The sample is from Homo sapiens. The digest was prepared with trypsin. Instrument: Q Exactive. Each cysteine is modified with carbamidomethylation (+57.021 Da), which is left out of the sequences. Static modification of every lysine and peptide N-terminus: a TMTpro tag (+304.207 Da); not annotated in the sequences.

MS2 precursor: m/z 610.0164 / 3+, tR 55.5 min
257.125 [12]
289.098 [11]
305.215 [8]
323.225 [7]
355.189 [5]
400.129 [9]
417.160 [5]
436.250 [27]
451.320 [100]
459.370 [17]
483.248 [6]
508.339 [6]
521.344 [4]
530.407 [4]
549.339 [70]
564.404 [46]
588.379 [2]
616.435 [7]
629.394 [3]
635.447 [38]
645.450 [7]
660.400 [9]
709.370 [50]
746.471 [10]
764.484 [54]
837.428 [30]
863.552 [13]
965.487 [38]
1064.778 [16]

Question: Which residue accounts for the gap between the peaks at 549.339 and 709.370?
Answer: Measured gap 160.031 versus residue mass 160.031: a match to cysteine (C) with carbamidomethylation.

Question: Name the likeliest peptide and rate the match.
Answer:
1) MICQQVEAIK (0.99)

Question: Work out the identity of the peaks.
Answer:
ion	m/z
internal QQ	257.125
internal CQ	289.098
whole tag	305.215
y(1)	451.320
a(2)	521.344
b(2)	549.339
y(2)	564.404
y(3)	635.447
b(3)	709.370
y(4)-H2O	746.471
y(4)	764.484
b(4)	837.428
y(5)	863.552
b(5)	965.487

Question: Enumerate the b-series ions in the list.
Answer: b2, b3, b4 and b5.